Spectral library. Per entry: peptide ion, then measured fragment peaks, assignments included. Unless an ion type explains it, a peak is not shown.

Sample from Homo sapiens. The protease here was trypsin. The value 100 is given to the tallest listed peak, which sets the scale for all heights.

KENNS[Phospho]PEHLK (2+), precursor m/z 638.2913
354.174 = 4 b3-H2O
355.156 = 3 b3-NH3
372.182 = 6 b3
397.258 = 7 y3
508.694 = 12 b8++
516.247 = 5 b9-H3PO4++
525.255 = 6 y9-H3PO4++
555.253 = 6 b5-H3PO4
565.236 = 14 b9++
589.304 = 100 parent-H3PO4++
623.354 = 21 y5
629.779 = 28 parent-NH3++
652.313 = 3 b6-H3PO4
918.405 = 4 b8-H3PO4
1018.440 = 5 y8
1049.508 = 5 y9-H3PO4
1147.474 = 5 y9
Match confidence: almost certain

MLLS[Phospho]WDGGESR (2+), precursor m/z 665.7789
217.139 = 24 a2
245.134 = 18 b2
505.241 = 32 y5
525.224 = 22 b4
551.273 = 25 y10-H3PO4++
613.327 = 20 b5-H3PO4
616.790 = 100 parent-H3PO4++
620.269 = 67 y6
973.349 = 65 y8
Match confidence: almost certain

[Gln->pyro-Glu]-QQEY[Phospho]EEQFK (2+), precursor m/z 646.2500
294.180 = 58 y2
341.140 = 24 a3
352.110 = 40 b3-NH3
369.143 = 22 b3
404.230 = 18 y3-H2O
405.210 = 18 y3-NH3
422.235 = 23 y3
484.113 = 45 int(EY[Phospho]E-H2O)
502.122 = 24 int(EY[Phospho]E)
517.702 = 23 y7-H2O++
526.699 = 15 y7++
551.285 = 31 y4
595.141 = 45 b4-NH3
663.311 = 14 y5-NH3
680.323 = 100 y5
723.208 = 13 b5-H2O
741.214 = 16 b5
923.351 = 62 y6
1052.399 = 58 y7
Match confidence: almost certain